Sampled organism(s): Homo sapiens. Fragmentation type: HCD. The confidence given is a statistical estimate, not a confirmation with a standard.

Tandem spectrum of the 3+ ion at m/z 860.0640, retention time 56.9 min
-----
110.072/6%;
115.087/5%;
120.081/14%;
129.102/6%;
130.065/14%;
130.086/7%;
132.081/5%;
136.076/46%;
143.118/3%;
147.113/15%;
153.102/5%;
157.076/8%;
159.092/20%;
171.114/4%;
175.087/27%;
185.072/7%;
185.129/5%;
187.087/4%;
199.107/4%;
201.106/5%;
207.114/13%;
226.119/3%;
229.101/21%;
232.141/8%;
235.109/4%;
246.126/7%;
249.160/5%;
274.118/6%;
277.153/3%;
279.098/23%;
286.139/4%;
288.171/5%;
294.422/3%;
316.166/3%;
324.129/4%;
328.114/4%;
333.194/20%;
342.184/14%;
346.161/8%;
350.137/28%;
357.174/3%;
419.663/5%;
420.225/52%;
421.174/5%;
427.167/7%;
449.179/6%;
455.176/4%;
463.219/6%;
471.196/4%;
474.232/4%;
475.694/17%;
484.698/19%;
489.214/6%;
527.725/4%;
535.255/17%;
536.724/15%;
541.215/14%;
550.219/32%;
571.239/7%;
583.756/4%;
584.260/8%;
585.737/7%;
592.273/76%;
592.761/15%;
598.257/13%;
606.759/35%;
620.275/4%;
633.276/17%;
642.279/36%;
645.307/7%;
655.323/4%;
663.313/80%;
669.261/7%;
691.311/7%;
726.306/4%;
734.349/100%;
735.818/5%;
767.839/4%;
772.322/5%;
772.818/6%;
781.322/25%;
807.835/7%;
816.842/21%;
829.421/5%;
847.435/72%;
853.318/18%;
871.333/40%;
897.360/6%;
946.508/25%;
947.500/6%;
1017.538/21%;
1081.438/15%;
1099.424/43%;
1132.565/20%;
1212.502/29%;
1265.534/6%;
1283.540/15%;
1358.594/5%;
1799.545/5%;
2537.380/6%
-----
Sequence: W[Oxidation]GGSSGHDAPMIAYDAVLAAGDSWK (possible, 45%) / WGGSSGH[Oxidation]DAPMIAYDAVLAAGDSWK (possible, 45%)
Protein: ADP-ribosylhydrolase ARH1 (ADPRH, P54922)
Peak labels (best match): 110.07 -> immonium H; 129.10 -> y1-H2O; 130.09 -> y1-NH3; 136.08 -> immonium Y; 143.12 -> int AV-CO; 147.11 -> y1; 159.09 -> immonium W; 171.11 -> int AV; 175.09 -> a1; 185.13 -> int IA; 201.11 -> int PM-CO; 207.11 -> int AY-CO; 229.10 -> int PM; 235.11 -> int AY; 246.13 -> int SW-CO; 274.12 -> int SW; 279.10 -> int YD; 286.14 -> int DAV; 316.17 -> y2-NH3; 324.13 -> int HDA; 333.19 -> y2; 342.18 -> int PMI; 350.14 -> int AYD; 420.23 -> y3; 421.17 -> int AYDA; 427.17 -> b9-H2O^2+; 463.22 -> int IAYD; 475.69 -> b10-H2O^2+; 484.70 -> b10^2+; 535.26 -> y4; 541.22 -> b11-H2O^2+; 550.22 -> b11^2+; 592.27 -> y5; 606.76 -> b12^2+; 633.28 -> b13-H2O^2+; 642.28 -> b13^2+; 645.31 -> y6-H2O; 663.31 -> y6; 691.31 -> int PMIAYD; 734.35 -> y7; 772.32 -> b15-H2O^2+; 772.82 -> b15-H2O^2+ 13C; 781.32 -> b15^2+; 807.84 -> b16-H2O^2+; 816.84 -> b16^2+; 829.42 -> y8-H2O; 847.44 -> y8; 853.32 -> b9-H2O; 871.33 -> b9; 946.51 -> y9; 1017.54 -> y10; 1099.42 -> b11; 1132.57 -> y11; 1212.50 -> b12; 1265.53 -> b13-H2O; 1283.54 -> b13